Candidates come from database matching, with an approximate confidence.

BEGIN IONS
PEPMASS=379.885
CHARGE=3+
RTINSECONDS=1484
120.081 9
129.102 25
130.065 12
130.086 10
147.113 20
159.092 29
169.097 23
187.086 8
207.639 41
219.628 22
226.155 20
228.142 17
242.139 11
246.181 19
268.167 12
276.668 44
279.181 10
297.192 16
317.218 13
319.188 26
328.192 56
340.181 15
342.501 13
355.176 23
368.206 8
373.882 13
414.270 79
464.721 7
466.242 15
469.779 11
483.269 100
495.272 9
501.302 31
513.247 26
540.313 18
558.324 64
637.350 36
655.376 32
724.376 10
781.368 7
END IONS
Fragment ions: 147.113 is y_1 +K, 246.181 is y_2 +V, 317.218 is y_3 +A, 414.270 is y_4 +P, 207.639 is y_4++, 501.302 is y_5 +S, 558.324 is y_6 +G, 655.376 is y_7 +P, 328.192 is y_7++, 226.155 is b_2 +KP, 297.192 is b_3 +A, 483.269 is b_4 +W, 242.139 is b_4++, 637.350 is b_6 +PG, 724.376 is b_7 +S, 129.102 is y_1-H2O, 130.086 is y_1-NH3, 540.313 is y_6-H2O, 319.188 is y_7-H2O++, 279.181 is b_3-H2O, 466.242 is b_4-NH3, 373.882 is precursor-H2O+++, 169.097 is PA internal, 268.167 is PAV internal, 355.176 is PAW internal, 159.092 is imm(W)
Candidate: KPAWPGSPAVK (prob. 99%)
Modified residues: none
Matched intensity: 78%
Bond coverage: 9 of 10
Precursor neutral mass: 1136.633 Da
Residues the ladder does not order: K1-P2

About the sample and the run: Experimental condition: run type: standard. Dissociation method: HCD. No biological sample was used; the peptides were synthesised.